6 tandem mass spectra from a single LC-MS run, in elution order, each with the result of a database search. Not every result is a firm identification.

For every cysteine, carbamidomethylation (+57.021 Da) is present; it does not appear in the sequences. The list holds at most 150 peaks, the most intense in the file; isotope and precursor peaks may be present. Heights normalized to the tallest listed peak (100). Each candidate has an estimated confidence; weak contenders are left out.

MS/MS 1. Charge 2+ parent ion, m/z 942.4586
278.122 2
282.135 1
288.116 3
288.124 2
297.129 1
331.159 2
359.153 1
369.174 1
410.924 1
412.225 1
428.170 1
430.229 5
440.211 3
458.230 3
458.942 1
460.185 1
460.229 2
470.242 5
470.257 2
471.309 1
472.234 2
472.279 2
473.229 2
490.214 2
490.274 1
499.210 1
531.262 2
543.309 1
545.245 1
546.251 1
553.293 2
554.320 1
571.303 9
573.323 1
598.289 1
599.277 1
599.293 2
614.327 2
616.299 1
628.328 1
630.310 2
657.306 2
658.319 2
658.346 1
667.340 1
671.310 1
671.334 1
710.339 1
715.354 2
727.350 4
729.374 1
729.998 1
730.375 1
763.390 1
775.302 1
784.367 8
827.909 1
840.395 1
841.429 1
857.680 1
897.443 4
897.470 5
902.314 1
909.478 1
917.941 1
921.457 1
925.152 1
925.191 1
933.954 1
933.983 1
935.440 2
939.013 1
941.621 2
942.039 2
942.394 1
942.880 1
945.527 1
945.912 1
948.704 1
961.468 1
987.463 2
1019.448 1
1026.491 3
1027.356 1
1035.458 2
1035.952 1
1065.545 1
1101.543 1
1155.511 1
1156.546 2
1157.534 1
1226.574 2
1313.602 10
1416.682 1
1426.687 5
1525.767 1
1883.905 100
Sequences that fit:
* ATGEVISAEELGGAETHGR	99%
Calculated mass: 1882.9021 Da | Error: +0.3 ppm | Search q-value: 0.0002
Ion assignments: 288.116 is internal TGE, 331.159 is a(4), 359.153 is b(4), 430.229 is a(5), 440.211 is b(5)-18, 458.230 is b(5), 470.242 is y(4), 543.309 is a(6), 553.293 is b(6)-18, 571.303 is b(6), 599.293 is y(5), 657.306 is y(13)^2, 658.346 is b(7), 727.350 is y(7), 729.374 is b(8), 763.390 is y(15)^2, 784.367 is y(8), 827.909 is y(16)^2, 840.395 is b(9)-18, 897.443 is y(9), 933.954 is p-17^2, 987.463 is b(10), 1026.491 is y(10), 1226.574 is y(12), 1313.602 is y(13), 1426.687 is y(14), 1525.767 is y(15), 1883.905 is p

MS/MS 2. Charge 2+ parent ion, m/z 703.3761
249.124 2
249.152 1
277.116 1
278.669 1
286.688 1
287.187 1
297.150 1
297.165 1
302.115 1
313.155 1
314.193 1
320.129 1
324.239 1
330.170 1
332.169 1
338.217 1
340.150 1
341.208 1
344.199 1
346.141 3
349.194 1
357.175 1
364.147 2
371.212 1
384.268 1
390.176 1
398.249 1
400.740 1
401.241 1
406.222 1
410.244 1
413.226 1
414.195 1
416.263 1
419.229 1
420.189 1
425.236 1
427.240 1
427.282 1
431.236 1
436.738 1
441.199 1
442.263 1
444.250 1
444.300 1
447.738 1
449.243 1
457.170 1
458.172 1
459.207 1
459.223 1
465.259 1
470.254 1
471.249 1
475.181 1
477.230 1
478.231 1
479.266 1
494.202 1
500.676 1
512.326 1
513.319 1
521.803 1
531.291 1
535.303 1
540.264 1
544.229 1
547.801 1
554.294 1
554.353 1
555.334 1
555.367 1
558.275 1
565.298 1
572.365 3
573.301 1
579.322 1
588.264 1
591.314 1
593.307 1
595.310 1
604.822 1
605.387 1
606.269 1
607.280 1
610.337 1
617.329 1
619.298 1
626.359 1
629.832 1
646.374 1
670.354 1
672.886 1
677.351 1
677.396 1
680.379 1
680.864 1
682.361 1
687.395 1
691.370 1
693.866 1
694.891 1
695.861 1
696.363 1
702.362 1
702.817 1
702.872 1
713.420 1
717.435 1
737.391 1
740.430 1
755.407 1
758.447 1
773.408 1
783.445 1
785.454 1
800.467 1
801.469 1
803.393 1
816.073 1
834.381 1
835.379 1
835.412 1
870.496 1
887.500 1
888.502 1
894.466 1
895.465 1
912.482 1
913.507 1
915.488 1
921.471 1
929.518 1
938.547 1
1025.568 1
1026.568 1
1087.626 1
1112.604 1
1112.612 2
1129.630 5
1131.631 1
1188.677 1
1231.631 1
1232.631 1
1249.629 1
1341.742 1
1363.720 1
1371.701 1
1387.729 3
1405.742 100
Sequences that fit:
* FESIELDQIRR	90%
Calculated mass: 1404.7361 Da | Error: +1.1 ppm | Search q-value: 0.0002
Ion assignments: 249.124 is a(2), 277.116 is b(2), 314.193 is y(2)-17, 344.199 is y(5)^2, 346.141 is b(3)-18, 364.147 is b(3), 400.740 is y(6)^2, 444.300 is y(3), 459.223 is b(4)-18, 465.259 is y(7)^2, 477.230 is b(4), 521.803 is y(8)^2, 555.334 is y(4)-17, 572.365 is y(4), 588.264 is b(5)-18, 606.269 is b(5), 629.832 is y(10)^2, 670.354 is y(5)-17, 783.445 is y(6)-17, 800.467 is y(6), 834.381 is b(7), 835.379 is b(7) isotope, 912.482 is y(7)-17, 929.518 is y(7), 1025.568 is y(8)-17, 1026.568 is y(8)-17 isotope, 1112.612 is y(9)-17, 1129.630 is y(9), 1231.631 is b(10), 1232.631 is b(10) isotope, 1405.742 is p

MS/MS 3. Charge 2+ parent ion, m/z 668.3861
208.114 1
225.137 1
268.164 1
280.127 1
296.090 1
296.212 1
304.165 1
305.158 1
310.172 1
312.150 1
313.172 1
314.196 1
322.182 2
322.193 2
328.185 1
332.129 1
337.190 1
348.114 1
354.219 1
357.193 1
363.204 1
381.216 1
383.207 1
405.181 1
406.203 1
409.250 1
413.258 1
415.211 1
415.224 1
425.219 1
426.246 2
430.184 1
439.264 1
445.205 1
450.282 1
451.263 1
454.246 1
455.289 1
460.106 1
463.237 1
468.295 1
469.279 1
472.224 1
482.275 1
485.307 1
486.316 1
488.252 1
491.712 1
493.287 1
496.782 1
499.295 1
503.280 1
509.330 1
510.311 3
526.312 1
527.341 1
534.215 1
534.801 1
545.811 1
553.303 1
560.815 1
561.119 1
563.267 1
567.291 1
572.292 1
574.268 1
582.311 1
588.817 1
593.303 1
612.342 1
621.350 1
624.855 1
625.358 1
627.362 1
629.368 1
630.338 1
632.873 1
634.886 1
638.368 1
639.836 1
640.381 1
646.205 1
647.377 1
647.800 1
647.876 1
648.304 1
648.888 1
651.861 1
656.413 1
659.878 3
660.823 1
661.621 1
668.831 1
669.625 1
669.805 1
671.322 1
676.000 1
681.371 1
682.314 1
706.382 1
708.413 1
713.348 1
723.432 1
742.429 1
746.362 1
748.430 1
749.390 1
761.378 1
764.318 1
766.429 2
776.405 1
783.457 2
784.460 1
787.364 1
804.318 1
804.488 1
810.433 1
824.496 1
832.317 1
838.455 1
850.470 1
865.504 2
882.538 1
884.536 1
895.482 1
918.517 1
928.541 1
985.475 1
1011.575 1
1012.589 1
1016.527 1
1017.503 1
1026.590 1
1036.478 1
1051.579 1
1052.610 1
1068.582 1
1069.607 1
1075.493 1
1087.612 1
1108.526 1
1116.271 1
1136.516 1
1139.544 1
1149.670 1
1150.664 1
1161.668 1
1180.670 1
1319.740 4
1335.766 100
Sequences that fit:
* APVWVQQPVRR	60%
Ion assignments: 268.164 is b(3), 314.196 is y(2)-17, 413.258 is y(3)-17, 454.246 is b(4), 509.330 is y(4)-18, 510.311 is y(4)-17, 527.341 is y(4), 534.801 is y(8)^2, 553.303 is b(5), 632.873 is y(10)^2, 638.368 is y(5)-17, 659.878 is p-17^2, 681.371 is b(6), 766.429 is y(6)-17, 783.457 is y(6), 784.460 is y(6) isotope, 865.504 is y(7)-17, 882.538 is y(7), 1051.579 is y(8)-17, 1161.668 is b(10), 1335.766 is p

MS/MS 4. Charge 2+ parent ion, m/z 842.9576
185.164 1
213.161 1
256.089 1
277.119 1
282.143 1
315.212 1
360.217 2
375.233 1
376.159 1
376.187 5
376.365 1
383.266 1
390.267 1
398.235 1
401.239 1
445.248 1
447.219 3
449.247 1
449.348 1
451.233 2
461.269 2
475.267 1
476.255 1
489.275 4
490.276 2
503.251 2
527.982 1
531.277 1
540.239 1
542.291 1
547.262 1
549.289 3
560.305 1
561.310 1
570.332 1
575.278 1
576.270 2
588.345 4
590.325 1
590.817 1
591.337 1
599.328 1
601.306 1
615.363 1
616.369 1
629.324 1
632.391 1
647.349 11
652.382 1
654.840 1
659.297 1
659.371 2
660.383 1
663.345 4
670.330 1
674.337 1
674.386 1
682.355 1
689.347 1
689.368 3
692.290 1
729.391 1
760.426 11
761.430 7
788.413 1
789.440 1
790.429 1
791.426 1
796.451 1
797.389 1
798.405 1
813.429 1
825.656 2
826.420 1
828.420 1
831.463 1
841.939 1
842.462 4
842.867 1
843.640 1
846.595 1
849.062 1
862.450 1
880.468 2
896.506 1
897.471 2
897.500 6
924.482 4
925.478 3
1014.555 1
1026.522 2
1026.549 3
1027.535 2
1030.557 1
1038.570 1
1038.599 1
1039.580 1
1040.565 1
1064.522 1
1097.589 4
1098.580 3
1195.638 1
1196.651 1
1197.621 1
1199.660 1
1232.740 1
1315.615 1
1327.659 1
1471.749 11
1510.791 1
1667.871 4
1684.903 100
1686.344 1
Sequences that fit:
* LVFEVAQ[+0.9840]HLGQSTVR	98%
Calculated mass: 1683.8944 Da | Error: +3.7 ppm | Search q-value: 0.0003
Ion assignments: 185.164 is a(2), 213.161 is b(2), 375.233 is y(3), 376.187 is internal VFE, 445.248 is y(4)-17, 449.247 is y(8)^2, 451.233 is internal AQ[+0.9840]HL, 489.275 is b(4), 490.276 is b(4) isotope, 549.289 is y(10)^2, 570.332 is b(5)-18, 588.345 is b(5), 590.325 is y(5), 647.349 is y(6), 654.840 is y(12)-17^2, 659.371 is b(6), 663.345 is y(12)^2, 760.426 is y(7), 761.430 is y(7) isotope, 788.413 is b(7), 880.468 is y(8)-17, 897.500 is y(8), 1026.522 is y(9), 1038.570 is b(9), 1039.580 is b(9) isotope, 1097.589 is y(10), 1510.791 is b(14), 1684.903 is p

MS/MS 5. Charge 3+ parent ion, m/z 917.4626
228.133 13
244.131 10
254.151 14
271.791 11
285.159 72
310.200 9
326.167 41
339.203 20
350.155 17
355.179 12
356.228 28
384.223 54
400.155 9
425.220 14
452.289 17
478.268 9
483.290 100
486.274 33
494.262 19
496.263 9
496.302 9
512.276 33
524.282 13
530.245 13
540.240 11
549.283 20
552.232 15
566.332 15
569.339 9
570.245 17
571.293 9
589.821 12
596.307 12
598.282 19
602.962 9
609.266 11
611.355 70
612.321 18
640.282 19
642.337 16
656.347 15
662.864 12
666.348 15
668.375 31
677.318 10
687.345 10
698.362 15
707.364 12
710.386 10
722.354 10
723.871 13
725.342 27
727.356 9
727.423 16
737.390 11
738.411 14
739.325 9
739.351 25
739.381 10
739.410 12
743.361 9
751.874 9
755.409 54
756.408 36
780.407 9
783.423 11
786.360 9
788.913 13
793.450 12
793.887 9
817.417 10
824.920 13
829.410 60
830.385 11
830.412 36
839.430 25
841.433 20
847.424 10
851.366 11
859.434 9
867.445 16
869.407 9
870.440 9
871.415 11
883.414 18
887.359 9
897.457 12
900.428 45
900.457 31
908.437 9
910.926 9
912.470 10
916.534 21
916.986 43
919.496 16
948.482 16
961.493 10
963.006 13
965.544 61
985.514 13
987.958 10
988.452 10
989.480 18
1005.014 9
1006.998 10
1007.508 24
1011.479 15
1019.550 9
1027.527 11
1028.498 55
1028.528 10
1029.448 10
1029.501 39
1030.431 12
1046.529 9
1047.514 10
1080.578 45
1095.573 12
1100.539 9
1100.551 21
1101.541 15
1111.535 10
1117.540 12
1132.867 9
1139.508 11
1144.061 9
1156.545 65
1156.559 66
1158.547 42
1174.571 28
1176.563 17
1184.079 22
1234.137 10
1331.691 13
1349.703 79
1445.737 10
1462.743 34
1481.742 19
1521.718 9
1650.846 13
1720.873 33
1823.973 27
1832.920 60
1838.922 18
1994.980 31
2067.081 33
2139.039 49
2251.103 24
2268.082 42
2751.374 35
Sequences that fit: unknown

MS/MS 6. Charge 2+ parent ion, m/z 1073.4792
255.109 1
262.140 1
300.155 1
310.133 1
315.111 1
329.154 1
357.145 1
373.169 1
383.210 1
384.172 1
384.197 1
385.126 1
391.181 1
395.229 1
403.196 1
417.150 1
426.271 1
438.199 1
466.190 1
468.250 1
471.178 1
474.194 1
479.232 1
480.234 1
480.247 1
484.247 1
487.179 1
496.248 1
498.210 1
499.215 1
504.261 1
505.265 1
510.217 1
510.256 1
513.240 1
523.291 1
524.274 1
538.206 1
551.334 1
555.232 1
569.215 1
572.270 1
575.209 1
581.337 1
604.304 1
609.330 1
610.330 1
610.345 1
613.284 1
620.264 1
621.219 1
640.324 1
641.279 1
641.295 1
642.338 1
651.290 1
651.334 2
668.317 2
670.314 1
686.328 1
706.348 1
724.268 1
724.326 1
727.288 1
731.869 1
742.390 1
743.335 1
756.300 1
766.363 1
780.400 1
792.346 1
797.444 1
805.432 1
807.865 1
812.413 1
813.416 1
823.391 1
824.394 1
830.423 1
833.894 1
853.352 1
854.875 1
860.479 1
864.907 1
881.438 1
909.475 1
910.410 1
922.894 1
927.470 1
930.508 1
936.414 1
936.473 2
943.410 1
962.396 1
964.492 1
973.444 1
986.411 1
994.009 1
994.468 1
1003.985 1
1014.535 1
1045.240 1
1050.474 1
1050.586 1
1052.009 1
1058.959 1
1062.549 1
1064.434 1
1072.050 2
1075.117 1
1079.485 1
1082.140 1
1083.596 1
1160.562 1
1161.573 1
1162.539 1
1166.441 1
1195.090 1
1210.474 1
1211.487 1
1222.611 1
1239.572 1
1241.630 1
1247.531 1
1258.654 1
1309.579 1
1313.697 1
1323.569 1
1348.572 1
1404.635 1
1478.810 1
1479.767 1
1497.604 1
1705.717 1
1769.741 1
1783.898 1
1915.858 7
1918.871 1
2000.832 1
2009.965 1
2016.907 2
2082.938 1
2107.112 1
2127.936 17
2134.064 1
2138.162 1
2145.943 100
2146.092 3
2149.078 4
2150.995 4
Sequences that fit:
* ETPIGDEEDSHLGDFIEDK	90%
Calculated mass: 2144.9386 Da | Error: +2.4 ppm | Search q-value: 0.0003
Ion assignments: 262.140 is y(2), 300.155 is a(3), 373.169 is y(3)-18, 391.181 is y(3), 480.247 is b(5)-18, 504.261 is y(4), 505.265 is y(4) isotope, 572.270 is y(10)-17^2, 613.284 is b(6), 651.334 is y(5), 766.363 is y(6), 823.391 is y(7), 824.394 is y(7) isotope, 853.352 is y(15)^2, 936.473 is y(8), 1160.562 is y(10), 1161.573 is y(10) isotope, 1210.474 is b(11), 1211.487 is b(11) isotope, 1323.569 is b(12), 1404.635 is y(12), 1705.717 is y(15), 1915.858 is y(17), 2016.907 is y(18), 2145.943 is p

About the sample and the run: Taxonomy: Caulobacter vibrioides NA1000. Digestion enzyme: trypsin. Spectra from timsTOF Pro.